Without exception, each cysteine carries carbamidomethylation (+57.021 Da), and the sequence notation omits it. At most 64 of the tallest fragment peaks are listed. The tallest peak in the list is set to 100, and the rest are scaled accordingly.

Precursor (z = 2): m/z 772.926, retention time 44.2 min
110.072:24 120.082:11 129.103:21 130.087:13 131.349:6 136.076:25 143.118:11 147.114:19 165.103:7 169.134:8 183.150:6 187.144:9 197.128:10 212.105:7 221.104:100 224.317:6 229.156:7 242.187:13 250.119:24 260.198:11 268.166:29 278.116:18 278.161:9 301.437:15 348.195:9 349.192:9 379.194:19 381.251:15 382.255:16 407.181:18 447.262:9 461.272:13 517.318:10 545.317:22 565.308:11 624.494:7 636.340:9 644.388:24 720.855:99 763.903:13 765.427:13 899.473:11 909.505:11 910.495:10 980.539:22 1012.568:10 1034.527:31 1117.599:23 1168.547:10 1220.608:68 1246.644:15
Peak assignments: y1+ 147.114 | y2+ 260.198 | y4+ 461.272 | y8+ 909.505 | y9+ 980.539 | y10+ 1117.599 | y11+ 1246.644 | b5+ 565.308 | b6+ 636.340 | y1-H2O+ 129.103 | y1-NH3+ 130.087 | y2-H2O+ 242.187 | imm H 110.072 | imm F 120.082
Peptide candidates:
  GKLEHASTFLSNLK (99%)
Matched intensity: 23% | Backbone bonds with an ion: 7 of 13 | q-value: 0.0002 | Precursor neutral mass: 1543.837 Da

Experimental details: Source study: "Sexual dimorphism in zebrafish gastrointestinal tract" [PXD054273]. The sample was sourced from Danio rerio. Sample conditions: material: gastrointestinal tract. The proteins had been digested by trypsin. For these measurements the instrument was Q Exactive HF and fragmentation was done by HCD.